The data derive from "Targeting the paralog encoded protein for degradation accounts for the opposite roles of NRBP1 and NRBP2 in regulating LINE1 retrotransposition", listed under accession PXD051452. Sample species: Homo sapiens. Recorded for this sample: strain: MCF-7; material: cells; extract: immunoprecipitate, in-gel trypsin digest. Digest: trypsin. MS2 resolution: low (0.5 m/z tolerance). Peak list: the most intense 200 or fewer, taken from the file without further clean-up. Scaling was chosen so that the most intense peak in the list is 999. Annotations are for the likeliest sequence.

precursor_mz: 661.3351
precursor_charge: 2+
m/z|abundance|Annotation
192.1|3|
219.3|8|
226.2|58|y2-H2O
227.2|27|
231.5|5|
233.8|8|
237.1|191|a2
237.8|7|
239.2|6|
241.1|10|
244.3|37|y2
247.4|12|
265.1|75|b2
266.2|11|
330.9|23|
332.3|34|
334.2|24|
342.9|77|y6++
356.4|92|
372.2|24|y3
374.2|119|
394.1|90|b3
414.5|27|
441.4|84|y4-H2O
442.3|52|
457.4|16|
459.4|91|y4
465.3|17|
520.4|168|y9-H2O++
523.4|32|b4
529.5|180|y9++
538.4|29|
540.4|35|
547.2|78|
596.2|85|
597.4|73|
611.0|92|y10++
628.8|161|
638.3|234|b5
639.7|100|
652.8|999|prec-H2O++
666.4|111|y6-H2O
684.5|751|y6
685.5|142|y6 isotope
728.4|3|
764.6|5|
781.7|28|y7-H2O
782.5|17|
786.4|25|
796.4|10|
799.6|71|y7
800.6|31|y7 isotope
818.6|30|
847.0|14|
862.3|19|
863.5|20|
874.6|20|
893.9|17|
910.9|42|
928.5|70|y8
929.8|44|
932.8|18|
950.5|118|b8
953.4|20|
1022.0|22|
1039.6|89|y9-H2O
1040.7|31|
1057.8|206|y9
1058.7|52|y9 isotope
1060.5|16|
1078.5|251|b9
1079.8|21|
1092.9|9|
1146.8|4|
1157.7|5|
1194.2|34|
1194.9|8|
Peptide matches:
* TYEEDPKSKPK | very strong
Modified residues: none | Error: -0.4 ppm | Share of listed intensity explained: 74% | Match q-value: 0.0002 | Organism: Homo sapiens